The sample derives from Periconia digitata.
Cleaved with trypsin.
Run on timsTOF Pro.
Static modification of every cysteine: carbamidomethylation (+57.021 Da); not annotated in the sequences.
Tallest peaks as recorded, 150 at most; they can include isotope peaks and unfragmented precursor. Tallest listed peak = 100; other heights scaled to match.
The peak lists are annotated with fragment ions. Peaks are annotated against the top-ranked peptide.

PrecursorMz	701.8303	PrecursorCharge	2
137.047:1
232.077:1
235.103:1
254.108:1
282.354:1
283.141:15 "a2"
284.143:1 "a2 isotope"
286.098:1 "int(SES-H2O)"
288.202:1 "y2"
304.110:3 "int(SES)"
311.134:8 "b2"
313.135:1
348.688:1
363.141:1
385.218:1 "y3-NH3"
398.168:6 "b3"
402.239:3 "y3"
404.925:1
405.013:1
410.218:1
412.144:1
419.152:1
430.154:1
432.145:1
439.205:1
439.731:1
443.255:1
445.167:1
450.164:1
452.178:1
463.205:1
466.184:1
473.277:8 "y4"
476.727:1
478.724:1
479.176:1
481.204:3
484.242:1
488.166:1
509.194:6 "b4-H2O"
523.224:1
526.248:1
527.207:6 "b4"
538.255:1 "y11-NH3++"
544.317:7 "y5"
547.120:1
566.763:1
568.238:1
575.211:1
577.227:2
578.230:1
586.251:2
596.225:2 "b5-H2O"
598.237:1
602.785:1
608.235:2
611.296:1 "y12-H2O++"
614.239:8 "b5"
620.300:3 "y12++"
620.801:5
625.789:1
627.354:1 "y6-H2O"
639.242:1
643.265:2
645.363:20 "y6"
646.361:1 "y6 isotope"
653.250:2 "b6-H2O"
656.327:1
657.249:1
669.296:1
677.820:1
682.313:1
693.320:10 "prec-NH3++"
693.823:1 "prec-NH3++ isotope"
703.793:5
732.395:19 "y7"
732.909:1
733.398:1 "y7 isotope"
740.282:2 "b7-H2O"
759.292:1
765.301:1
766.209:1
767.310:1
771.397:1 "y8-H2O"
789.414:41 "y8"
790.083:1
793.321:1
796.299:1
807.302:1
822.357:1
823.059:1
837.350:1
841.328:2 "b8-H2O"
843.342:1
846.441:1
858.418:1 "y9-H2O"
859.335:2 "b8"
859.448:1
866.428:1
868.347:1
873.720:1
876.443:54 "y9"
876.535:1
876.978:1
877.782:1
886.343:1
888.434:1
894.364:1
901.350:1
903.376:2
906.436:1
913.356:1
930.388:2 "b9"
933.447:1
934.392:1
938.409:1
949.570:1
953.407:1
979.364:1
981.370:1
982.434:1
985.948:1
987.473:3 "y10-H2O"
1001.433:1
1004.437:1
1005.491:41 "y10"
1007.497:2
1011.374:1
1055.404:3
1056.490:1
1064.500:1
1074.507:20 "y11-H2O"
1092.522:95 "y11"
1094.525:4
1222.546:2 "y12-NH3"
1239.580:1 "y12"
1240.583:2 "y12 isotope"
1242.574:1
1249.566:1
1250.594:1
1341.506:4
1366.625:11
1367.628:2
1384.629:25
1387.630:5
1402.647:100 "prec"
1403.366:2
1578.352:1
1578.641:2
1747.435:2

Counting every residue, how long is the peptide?
Number of residues: 13.

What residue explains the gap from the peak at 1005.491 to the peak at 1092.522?
That is a gap of 87.031, so it matches serine (S) (residue mass 87.032).

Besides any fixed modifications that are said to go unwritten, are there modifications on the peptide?
The answer is no.

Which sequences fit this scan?
YFSESGSTAANLR
Probability correct: 99%

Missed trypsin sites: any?
None present.

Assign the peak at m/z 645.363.
m/z 645.363 is identified as y6, representing the last 6 residues (TAANLR), charge 1+.

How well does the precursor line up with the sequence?
The computed m/z is 701.8335; the error is therefore -4.6 ppm.

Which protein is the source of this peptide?
Protein YOP1 (PDIGIT_LOCUS6518, A0A9W4UFR1), residues 147 to 159.